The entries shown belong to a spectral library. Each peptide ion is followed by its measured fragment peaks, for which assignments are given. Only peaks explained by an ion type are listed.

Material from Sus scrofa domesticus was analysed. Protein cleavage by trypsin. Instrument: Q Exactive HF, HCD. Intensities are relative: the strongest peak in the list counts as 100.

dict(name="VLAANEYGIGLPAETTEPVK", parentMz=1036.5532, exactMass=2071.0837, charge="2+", peaks=[(185.165,14,"a2"),(213.160,23,"b2"),(244.093,10,"NE internal"),(257.125,7,"AAN internal"),(284.197,24,"b3"),(298.140,11,"PAE internal"),(315.131,8,"ANE internal"),(343.234,30,"y3"),(386.167,10,"AANE internal"),(399.188,9,"PAET internal"),(407.156,8,"NEY internal"),(452.251,13,"b5-17"),(573.328,9,"y5"),(581.294,14,"b6-17"),(598.322,10,"b6"),(629.278,15,"PAETTE internal"),(674.380,16,"y6"),(744.358,5,"b7-17"),(801.380,9,"b8-17"),(803.414,8,"y7"),(818.406,6,"b8"),(953.492,6,"y9-18"),(971.506,100,"y9"),(1084.588,15,"y10"),(1141.613,80,"y11"),(1254.695,14,"y12"),(1311.717,50,"y13"),(1474.781,28,"y14"),(1603.830,7,"y15"),(1717.870,8,"y16")])
Estimated confidence: very high